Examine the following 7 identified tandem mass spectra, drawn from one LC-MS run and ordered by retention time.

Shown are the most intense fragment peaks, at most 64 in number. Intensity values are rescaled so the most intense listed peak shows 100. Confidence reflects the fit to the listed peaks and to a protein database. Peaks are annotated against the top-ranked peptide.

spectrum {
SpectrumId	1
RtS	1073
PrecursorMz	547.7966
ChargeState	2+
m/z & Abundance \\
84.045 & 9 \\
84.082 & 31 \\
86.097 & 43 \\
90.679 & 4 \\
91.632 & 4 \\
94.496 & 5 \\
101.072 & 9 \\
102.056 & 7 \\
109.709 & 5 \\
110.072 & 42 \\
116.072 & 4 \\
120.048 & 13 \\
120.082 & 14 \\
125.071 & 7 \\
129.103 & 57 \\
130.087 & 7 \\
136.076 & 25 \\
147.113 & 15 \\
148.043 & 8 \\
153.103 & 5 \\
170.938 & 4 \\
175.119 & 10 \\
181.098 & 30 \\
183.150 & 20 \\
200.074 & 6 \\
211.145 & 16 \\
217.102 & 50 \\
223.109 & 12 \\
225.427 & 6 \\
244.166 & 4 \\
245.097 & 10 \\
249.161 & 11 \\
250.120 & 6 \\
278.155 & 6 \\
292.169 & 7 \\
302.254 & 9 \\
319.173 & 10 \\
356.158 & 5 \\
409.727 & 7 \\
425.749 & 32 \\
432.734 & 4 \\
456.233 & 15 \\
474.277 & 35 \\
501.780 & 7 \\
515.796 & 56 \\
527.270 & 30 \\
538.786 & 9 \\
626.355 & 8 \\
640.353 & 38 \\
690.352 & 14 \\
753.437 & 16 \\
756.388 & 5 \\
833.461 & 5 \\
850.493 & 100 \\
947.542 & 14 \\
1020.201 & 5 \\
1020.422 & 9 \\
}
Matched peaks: [(175.119, "y1 +R"), (319.173, "y3 +GS"), (456.233, "y4 +H"), (527.270, "y5 +A"), (640.353, "y6 +I"), (753.437, "y7 +I"), (850.493, "y8 +P"), (425.749, "y8++"), (947.542, "y9 +P"), (474.277, "y9++"), (245.097, "b2 +M[+15.9949]P"), (833.461, "y8-NH3"), (181.098, "b2-CH4SO"), (120.048, "a1"), (217.102, "a2"), (515.796, "precursor-CH4SO++"), (538.786, "precursor-H2O++"), (183.150, "int. PI-CO"), (211.145, "int. PI"), (86.097, "Imm-L/I"), (110.072, "Imm-H")]
Best candidate: M[+15.9949]PPIIAHGSR
ID confidence: 99%

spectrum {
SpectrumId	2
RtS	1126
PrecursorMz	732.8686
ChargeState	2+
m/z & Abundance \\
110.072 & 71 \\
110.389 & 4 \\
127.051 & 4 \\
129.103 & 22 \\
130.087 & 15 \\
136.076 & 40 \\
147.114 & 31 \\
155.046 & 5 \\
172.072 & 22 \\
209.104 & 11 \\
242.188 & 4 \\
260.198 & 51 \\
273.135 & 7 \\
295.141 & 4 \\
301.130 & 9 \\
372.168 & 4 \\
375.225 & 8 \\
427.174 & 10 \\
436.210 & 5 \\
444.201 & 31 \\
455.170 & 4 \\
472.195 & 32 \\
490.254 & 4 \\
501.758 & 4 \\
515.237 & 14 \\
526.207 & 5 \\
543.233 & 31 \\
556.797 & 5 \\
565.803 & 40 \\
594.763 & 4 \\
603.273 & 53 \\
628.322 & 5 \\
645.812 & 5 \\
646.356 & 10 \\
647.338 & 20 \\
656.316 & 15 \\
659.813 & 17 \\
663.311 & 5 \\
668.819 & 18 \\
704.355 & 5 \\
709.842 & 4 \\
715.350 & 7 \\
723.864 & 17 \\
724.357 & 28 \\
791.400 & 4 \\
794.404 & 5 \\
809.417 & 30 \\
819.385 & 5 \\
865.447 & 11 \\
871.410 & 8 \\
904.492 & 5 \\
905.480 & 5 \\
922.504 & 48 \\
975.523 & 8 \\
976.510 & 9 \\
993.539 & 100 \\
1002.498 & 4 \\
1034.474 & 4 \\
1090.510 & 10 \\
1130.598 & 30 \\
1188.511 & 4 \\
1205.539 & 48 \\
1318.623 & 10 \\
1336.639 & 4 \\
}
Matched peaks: [(147.114, "y1 +K"), (260.198, "y2 +L"), (375.225, "y3 +D"), (490.254, "y4 +D"), (646.356, "y5 +R"), (809.417, "y6 +Y"), (922.504, "y7 +I"), (993.539, "y8 +A"), (1130.598, "y9 +H"), (565.803, "y9++"), (647.338, "y10++ +Y"), (704.355, "y11++ +N"), (172.072, "b2 +GN"), (472.195, "b4 +YH"), (543.233, "b5 +A"), (656.316, "b6 +I"), (819.385, "b7 +Y"), (1090.510, "b9 +RD"), (1205.539, "b10 +D"), (603.273, "b10++"), (1318.623, "b11 +L"), (659.813, "b11++"), (129.103, "y1-H2O"), (130.087, "y1-NH3"), (242.188, "y2-H2O"), (904.492, "y7-H2O"), (905.480, "y7-NH3"), (975.523, "y8-H2O"), (976.510, "y8-NH3"), (556.797, "y9-H2O++"), (155.046, "b2-NH3"), (455.170, "b4-NH3"), (526.207, "b5-NH3"), (1188.511, "b10-NH3"), (594.763, "b10-NH3++"), (444.201, "a4"), (515.237, "a5"), (628.322, "a6"), (723.864, "precursor-H2O++"), (724.357, "precursor-NH3++"), (209.104, "int. HA"), (273.135, "int. YH-CO"), (301.130, "int. YH"), (372.168, "int. YHA"), (110.072, "Imm-H"), (136.076, "Imm-Y")]
Best candidate: GNYHAIYRDDLK
ID confidence: 99%

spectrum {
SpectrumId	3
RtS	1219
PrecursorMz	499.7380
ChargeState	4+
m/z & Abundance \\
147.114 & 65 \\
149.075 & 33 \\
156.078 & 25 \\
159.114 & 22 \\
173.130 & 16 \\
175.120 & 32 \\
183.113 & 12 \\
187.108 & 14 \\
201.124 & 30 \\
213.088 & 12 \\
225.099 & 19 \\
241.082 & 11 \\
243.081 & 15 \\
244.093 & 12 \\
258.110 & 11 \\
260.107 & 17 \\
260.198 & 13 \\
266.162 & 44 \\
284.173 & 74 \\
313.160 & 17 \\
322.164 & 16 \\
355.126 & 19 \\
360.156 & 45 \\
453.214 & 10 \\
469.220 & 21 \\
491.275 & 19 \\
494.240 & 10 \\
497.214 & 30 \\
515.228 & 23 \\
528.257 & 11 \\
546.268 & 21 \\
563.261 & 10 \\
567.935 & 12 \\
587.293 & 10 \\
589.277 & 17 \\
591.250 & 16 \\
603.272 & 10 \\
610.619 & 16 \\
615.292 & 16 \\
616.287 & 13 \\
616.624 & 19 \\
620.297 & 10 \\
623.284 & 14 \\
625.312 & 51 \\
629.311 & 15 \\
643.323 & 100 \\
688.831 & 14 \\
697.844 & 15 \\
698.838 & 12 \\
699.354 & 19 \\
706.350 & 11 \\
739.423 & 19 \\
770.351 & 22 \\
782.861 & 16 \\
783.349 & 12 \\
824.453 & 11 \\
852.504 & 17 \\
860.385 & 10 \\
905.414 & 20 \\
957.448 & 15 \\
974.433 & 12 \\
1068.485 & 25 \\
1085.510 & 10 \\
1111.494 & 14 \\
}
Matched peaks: [(147.114, "y1 +K"), (284.173, "y2 +H"), (546.268, "y4 +FD"), (643.323, "y5 +P"), (322.164, "y5++"), (629.311, "y10++"), (697.844, "y11++ +H"), (260.107, "b2 +MQ"), (266.162, "y2-H2O"), (528.257, "y4-H2O"), (625.312, "y5-H2O"), (313.160, "y5-H2O++"), (620.297, "y10-H2O++"), (688.831, "y11-H2O++"), (243.081, "b2-NH3"), (360.156, "int. PFD"), (497.214, "int. HPFD")]
Best candidate: MQENVHSINYHPFDHK
ID confidence: 90%

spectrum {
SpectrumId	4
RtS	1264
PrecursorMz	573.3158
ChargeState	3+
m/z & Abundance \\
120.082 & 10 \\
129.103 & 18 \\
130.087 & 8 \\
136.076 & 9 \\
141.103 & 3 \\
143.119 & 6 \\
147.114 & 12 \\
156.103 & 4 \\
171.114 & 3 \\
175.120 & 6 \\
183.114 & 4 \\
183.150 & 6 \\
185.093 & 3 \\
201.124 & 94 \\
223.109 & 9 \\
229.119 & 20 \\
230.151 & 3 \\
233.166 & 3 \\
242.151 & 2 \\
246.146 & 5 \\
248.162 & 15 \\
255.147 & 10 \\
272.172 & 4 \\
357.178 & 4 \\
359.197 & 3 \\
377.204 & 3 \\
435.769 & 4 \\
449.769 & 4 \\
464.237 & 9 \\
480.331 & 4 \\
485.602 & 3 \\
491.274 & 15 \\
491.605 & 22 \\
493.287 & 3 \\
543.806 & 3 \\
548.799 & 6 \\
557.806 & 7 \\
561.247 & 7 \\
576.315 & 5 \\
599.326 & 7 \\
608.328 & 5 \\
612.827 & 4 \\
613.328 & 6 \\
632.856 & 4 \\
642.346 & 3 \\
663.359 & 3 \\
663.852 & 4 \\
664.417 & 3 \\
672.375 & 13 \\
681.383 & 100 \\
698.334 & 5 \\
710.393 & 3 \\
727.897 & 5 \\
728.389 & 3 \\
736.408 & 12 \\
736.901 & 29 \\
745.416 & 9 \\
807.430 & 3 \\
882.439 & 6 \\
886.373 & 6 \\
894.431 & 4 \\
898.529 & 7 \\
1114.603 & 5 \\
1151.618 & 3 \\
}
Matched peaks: [(147.114, "y1 +K"), (248.162, "y2 +T"), (377.204, "y3 +E"), (464.237, "y4 +S"), (882.439, "y8"), (1151.618, "y10 +LR"), (576.315, "y10++"), (632.856, "y11++ +I"), (681.383, "y12++ +P"), (745.416, "y13++ +Q"), (229.119, "b2 +DI"), (357.178, "b3 +Q"), (129.103, "y1-H2O"), (130.087, "y1-NH3"), (230.151, "y2-H2O"), (359.197, "y3-H2O"), (672.375, "y12-H2O++"), (736.408, "y13-H2O++"), (736.901, "y13-NH3++"), (201.124, "a2"), (185.093, "int. PS"), (242.151, "int. IQ"), (480.331, "int. PILR"), (664.417, "int. PILRPS")]
Best candidate: DIQPILRPSPHSETK
ID confidence: 99%

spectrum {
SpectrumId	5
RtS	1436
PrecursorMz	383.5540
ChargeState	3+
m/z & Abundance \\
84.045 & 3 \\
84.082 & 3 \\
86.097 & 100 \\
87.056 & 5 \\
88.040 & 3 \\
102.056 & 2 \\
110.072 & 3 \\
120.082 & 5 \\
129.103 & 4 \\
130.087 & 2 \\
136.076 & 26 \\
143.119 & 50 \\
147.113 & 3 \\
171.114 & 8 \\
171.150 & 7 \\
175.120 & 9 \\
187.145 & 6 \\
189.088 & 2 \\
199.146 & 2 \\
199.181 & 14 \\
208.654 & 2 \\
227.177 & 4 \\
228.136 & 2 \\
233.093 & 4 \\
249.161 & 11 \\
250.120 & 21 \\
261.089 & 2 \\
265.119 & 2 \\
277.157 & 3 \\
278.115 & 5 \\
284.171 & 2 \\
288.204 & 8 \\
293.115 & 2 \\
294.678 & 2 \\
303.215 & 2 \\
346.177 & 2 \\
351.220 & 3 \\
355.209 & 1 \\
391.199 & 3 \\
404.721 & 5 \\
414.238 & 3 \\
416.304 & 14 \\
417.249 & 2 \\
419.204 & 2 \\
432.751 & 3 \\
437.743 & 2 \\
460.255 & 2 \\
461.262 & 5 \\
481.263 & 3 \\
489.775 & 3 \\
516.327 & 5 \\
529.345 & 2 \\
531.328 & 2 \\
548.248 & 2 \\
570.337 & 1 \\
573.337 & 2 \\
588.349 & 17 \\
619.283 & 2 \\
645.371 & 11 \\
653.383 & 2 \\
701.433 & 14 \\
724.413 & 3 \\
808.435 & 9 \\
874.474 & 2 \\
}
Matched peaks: [(175.120, "y1 +R"), (588.349, "y5"), (294.678, "y5++"), (808.435, "y7 +GY"), (404.721, "y7++"), (461.262, "y8++ +L"), (228.136, "b2 +IN"), (570.337, "y5-H2O"), (414.238, "int. NSLV"), (86.097, "Imm-L/I"), (87.056, "Imm-N"), (136.076, "Imm-Y")]
Best candidate: INLGYNSLVR
ID confidence: 85%

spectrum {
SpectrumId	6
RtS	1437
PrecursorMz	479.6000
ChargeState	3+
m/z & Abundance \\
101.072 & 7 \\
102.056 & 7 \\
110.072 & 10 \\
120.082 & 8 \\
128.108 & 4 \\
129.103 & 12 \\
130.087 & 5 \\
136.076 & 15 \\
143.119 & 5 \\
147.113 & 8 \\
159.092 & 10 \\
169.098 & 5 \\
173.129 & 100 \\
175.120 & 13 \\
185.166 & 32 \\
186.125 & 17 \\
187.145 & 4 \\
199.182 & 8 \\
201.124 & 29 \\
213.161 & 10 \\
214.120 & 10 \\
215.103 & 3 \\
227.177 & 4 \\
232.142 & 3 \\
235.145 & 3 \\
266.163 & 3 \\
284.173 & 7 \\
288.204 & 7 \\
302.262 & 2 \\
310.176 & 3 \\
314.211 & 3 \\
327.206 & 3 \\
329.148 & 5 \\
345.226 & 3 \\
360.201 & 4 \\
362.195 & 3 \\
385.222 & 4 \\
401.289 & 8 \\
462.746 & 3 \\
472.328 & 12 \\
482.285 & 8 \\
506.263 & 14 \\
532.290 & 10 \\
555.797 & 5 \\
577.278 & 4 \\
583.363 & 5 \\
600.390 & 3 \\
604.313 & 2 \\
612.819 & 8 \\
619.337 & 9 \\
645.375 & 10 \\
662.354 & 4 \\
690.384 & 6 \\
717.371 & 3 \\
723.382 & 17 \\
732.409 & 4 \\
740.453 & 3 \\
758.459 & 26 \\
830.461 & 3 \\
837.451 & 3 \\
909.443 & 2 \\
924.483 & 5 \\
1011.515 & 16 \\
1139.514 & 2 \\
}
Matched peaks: [(175.120, "y1 +R"), (232.142, "y2 +G"), (345.226, "y3 +L"), (482.285, "y4 +H"), (310.176, "y5++ +H"), (690.384, "y6 +A"), (837.451, "y7 +F"), (924.483, "y8 +S"), (462.746, "y8++"), (1011.515, "y9 +S"), (506.263, "y9++"), (555.797, "y10++ +V"), (612.819, "y11++ +N"), (662.354, "y12++ +V"), (213.161, "b2 +IV"), (327.206, "b3 +N"), (185.166, "a2"), (110.072, "Imm-H"), (120.082, "Imm-F")]
Best candidate: IVNVSSFAHHLGR
ID confidence: 99%

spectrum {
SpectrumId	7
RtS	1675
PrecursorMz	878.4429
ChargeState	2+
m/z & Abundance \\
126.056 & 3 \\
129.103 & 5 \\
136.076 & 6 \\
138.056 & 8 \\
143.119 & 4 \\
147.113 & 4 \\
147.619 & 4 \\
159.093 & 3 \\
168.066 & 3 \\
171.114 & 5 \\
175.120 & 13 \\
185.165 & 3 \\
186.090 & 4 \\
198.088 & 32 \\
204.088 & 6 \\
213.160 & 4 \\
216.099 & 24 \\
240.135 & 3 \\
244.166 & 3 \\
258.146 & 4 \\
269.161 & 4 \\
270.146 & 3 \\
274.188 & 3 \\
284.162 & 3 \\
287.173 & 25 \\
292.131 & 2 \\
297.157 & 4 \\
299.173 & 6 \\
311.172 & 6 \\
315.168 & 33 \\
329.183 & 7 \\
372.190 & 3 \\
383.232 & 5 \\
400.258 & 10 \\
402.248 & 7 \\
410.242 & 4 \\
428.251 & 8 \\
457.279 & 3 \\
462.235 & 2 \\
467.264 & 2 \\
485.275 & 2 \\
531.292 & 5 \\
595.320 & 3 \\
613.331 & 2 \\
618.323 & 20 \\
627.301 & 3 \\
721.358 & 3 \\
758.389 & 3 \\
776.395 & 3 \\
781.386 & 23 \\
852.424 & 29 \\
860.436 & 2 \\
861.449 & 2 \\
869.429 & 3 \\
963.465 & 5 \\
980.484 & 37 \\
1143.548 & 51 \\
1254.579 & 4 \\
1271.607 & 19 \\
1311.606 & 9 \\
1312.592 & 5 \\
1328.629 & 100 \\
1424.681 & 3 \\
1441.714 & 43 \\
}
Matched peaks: [(175.120, "y1 +R"), (274.188, "y2 +V"), (402.248, "y3 +Q"), (531.292, "y4 +E"), (618.323, "y5 +S"), (781.386, "y6 +Y"), (852.424, "y7 +A"), (980.484, "y8 +Q"), (1143.548, "y9 +Y"), (1271.607, "y10 +Q"), (1328.629, "y11 +G"), (1441.714, "y12 +L"), (721.358, "y12++"), (216.099, "b3 +GSA"), (315.168, "b4 +V"), (428.251, "b5 +L"), (485.275, "b6 +G"), (613.331, "b7 +Q"), (776.395, "b8 +Y"), (963.465, "y8-NH3"), (1254.579, "y10-NH3"), (627.301, "y10-H2O++"), (1311.606, "y11-NH3"), (1424.681, "y12-NH3"), (198.088, "b3-H2O"), (297.157, "b4-H2O"), (410.242, "b5-H2O"), (467.264, "b6-H2O"), (595.320, "b7-H2O"), (758.389, "b8-H2O"), (287.173, "a4"), (400.258, "a5"), (457.279, "a6"), (869.429, "precursor-H2O++"), (143.119, "int. AV-CO"), (171.114, "int. AV"), (185.165, "int. VL-CO"), (186.090, "int. GQ"), (213.160, "int. VL"), (240.135, "int. SAV-H2O"), (258.146, "int. SAV"), (292.131, "int. QY"), (299.173, "int. LGQ"), (462.235, "int. LGQY"), (136.076, "Imm-Y")]
Best candidate: GSAVLGQYQAYSEQVR
ID confidence: 99%

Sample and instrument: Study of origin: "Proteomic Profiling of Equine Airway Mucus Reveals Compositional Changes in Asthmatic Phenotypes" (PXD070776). The biological material was derived from Equus caballus. Alcian Blue precipitation of mucus from cell-free BALF, resolubilisation, dialysis, FASP with Lys-C/trypsin digestion, C18 StageTip desalting; nano-LC (PepMap C18, 50 cm) on Q Exactive HF, data-dependent top-15, label-free quantification. Conditions of this sample: material: airway mucus from bronchoalveolar lavage fluid; extract: Alcian Blue precipitated mucus pellet, FASP tryptic digest. The digest was prepared with trypsin. Acquisition: HCD on Q Exactive HF.